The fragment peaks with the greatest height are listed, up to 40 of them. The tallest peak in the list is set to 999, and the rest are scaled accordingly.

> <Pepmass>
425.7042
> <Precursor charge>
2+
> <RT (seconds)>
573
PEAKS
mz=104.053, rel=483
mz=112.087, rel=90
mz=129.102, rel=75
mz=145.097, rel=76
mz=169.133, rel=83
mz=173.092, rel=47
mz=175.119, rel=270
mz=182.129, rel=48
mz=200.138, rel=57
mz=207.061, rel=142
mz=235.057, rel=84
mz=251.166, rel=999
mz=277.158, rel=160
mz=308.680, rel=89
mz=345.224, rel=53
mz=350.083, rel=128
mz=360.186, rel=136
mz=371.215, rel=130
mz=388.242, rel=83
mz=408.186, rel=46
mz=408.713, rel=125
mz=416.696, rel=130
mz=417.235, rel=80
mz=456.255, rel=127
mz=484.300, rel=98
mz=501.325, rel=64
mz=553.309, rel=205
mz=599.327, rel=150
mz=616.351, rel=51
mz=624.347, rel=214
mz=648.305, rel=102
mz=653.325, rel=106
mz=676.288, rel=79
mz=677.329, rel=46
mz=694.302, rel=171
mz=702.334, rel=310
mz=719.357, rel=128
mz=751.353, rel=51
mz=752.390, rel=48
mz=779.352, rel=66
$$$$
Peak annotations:
104.05: M immonium
112.09: R-NH3 immonium
175.12: y1+
207.06: a2+
235.06: b2+
251.17: y4++
308.68: y5++
350.08: b3+
360.19: y6++
371.22: y3-NH3+
388.24: y3+
416.70: prec-H2O++
484.30: y4-NH3+
501.33: y4+
599.33: y5-NH3+
616.35: y5+
676.29: b6+
702.33: y6-NH3+
719.36: y6+
Candidates:
  MCDIGRR (confidence 0.99)
Elemental formula: C32H59N13O10S2
Calculated mass: 849.3949 Da
Precursor mass error: -1.3 ppm
Matched intensity: 65%
Protein's organism: Akkermansia muciniphila
Measured neutral mass: 849.394 Da

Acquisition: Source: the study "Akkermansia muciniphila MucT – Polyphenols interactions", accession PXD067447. organism=Akkermansia muciniphila ATCC BAA-835. Recorded for this sample: strain: MucT (ATCC BAA-835); material: cells; medium: basal medium; treatment: vehicle control; time: 12 h. The digest was prepared with trypsin. Instrument and fragmentation method: Orbitrap Exploris 480, HCD.